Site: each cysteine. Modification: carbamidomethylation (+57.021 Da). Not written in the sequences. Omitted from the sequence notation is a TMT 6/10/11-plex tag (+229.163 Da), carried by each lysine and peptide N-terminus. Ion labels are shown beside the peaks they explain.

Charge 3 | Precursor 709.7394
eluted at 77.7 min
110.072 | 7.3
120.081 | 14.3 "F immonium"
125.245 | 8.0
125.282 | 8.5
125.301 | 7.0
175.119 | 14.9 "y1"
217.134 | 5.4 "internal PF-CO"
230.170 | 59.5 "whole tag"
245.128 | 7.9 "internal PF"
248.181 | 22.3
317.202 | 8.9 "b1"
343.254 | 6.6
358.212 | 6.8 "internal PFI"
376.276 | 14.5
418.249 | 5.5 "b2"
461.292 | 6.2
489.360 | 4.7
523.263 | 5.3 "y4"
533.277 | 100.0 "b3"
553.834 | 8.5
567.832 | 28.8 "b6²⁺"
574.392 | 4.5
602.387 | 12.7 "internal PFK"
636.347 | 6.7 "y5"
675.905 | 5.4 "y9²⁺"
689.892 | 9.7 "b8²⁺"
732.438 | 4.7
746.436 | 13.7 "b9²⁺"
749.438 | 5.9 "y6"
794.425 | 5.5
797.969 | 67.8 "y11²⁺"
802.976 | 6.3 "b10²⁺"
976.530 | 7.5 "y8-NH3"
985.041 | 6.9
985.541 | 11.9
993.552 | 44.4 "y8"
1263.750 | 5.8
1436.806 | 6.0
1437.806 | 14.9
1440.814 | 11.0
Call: STDPFKPFIIFSNR (0.99)
PTMs: only the fixed ones; Chemical formula: C95[13C]8H157N21[15N]2O25; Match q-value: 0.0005; Measured neutral mass: 2126.196 Da; Order taken from the database: P4-F5, P7-F8, F11-N13

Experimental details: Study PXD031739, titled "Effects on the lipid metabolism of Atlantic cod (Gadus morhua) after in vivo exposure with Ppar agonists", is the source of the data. Organism: Gadus morhua. Juvenile male Atlantic cod were injected with the Ppar agonists WY-14,643 or GW501516 at low and high dose, or with solvent control. Liver proteomics with TMT 10-plex labelling was used to study effects on lipid metabolism. Experimental condition: material: liver. Digestion enzyme: trypsin. Instrument and fragmentation method: Q Exactive, HCD.